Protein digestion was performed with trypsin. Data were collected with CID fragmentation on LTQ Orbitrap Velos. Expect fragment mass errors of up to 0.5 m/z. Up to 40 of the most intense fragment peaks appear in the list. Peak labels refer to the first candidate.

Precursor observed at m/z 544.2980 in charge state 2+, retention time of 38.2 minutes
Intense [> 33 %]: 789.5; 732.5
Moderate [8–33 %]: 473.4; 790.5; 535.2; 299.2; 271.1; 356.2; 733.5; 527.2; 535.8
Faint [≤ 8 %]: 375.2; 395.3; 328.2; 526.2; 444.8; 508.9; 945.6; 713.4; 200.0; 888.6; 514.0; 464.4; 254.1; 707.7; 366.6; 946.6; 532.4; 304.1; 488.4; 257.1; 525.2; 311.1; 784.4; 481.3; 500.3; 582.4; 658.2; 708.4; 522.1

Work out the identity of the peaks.
375.2  y3
732.5  y6
366.6  y6^2+
789.5  y7
395.3  y7^2+
888.6  y8
444.8  y8^2+
945.6  y9
473.4  y9^2+
508.9  y10^2+
200.0  b3
299.2  b4
356.2  b5
713.4  b8
464.4  y9-H2O^2+
271.1  a4
328.2  a5
535.2  precursor-H2O^2+
733.5  y6 isotope
790.5  y7 isotope
946.6  y9 isotope

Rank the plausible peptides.
AAGVGPFIAER (firm, 99%)

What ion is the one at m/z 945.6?
m/z 945.6 corresponds to y9, i.e. the last 9 residues (GVGPFIAER), charge 1+.

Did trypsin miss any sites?
No missed sites.

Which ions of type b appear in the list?
b3, b4, b5 and b8.